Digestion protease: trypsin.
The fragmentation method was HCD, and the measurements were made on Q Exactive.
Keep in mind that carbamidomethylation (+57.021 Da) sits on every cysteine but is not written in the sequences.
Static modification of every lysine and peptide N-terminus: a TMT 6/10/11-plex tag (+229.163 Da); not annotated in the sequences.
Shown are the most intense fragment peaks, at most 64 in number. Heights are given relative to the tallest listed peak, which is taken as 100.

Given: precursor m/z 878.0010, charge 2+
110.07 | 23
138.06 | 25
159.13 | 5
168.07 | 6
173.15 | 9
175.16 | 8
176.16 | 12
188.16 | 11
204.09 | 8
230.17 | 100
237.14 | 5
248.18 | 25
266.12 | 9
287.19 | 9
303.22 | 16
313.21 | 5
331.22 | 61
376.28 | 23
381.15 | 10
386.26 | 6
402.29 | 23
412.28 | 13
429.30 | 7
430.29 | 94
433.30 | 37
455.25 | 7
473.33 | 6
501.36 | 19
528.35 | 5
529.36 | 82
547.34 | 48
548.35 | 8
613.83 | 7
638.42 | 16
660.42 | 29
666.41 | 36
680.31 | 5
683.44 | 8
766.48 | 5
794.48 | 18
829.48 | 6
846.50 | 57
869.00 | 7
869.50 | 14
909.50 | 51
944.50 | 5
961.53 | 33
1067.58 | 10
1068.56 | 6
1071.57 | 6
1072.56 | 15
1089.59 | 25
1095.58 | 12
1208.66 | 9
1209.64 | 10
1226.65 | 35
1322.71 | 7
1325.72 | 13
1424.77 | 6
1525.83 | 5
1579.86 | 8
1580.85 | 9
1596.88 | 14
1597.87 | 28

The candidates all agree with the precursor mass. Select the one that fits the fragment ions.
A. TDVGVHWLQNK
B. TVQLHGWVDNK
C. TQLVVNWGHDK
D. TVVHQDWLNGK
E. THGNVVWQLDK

Answer: D, TVVHQDWLNGK.

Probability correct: 0.99
Labelled peaks:
ion	m/z
imm H	110.07
cleaved tag	230.17
internal VH	237.14
internal HQ	266.12
a1	303.22
b1	331.22
y1	376.28
internal HQD	381.15
a2	402.29
b2-H2O	412.28
b2	430.29
y2	433.30
b6++	455.25
a3	501.36
b3	529.36
y3	547.34
y8++	613.83
a4	638.42
y4	660.42
b4	666.41
a5	766.48
b5	794.48
y5-NH3	829.48
y5	846.50
precursor-H2O++	869.00
b6	909.50
y6-NH3	944.50
y6	961.53
a7	1067.58
y7-H2O	1071.57
y7-NH3	1072.56
y7	1089.59
b7	1095.58
b8	1208.66
y8	1226.65
b9	1322.71
y9	1325.72